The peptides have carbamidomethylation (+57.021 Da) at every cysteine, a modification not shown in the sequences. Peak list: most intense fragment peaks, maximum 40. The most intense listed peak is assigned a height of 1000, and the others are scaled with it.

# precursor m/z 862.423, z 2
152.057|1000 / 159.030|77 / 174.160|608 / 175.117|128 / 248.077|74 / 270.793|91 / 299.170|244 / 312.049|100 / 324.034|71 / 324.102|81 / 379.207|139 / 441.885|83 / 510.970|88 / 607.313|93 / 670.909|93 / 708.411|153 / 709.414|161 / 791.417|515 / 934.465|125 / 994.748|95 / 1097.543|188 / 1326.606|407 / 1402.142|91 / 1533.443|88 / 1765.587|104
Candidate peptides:
* IGQVNDYVNNLDFGR - very strong
Modified residues: none; Chemical formula: C75H114N22O25; Share of listed intensity explained: 27%; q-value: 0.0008; Precursor neutral mass: 1722.831 Da
Fragment annotation:
y1	175.117
b3	299.170
y3	379.207
y5	607.313
y8	934.465
y9	1097.543
y11	1326.606

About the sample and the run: Species: Caenorhabditis elegans. The sample: material: whole worm lysate, RNA bait pulldown; time: gravid adult; medium: NGM plates with E. coli HB101. The enzyme used for digestion was trypsin. The instrument used was Q Exactive. Multiply charged fragments may be listed at their singly charged m/z, since the data were charge-deconvoluted.